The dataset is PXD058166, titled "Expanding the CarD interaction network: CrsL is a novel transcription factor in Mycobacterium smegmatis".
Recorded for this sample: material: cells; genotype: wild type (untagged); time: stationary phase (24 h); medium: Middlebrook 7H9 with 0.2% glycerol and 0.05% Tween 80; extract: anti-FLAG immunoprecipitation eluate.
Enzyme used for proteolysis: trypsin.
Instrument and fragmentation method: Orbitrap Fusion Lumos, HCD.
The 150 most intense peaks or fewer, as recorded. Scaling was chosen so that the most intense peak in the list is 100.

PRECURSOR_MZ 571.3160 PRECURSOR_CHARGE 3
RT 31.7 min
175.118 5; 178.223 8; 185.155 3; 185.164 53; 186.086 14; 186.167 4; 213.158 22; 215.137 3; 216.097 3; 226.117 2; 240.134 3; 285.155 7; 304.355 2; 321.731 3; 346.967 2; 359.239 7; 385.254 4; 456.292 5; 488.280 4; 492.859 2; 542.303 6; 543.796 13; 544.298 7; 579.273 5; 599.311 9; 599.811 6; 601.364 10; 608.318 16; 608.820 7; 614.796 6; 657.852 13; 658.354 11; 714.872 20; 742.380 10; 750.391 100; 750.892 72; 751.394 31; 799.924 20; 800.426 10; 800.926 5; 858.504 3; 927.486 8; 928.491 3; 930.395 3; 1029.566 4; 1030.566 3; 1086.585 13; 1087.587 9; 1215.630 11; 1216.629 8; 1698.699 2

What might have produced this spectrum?
LVANVEGGNKELEALR, 99%

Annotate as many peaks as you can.
- 175.118: y1+
- 185.164: a2+
- 186.086: int. AN
- 186.167: a2+ 13C
- 213.158: b2+
- 285.155: int. VAN
- 359.239: y3+
- 488.280: y4+
- 543.796: y10++
- 544.298: y10++ 13C
- 599.311: y11-H2O++
- 599.811: y11-H2O++ 13C
- 601.364: y5+
- 608.318: y11++
- 608.820: y11++ 13C
- 657.852: y12++
- 658.354: y12++ 13C
- 714.872: y13++
- 750.391: y14++
- 750.892: y14++ 13C
- 751.394: y14++ 13C2
- 799.924: y15++
- 800.426: y15++ 13C
- 800.926: y15++ 13C2
- 858.504: y7+
- 1029.566: y9+
- 1030.566: y9+ 13C
- 1086.585: y10+
- 1087.587: y10+ 13C
- 1215.630: y11+
- 1216.629: y11+ 13C

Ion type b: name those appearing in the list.
b2.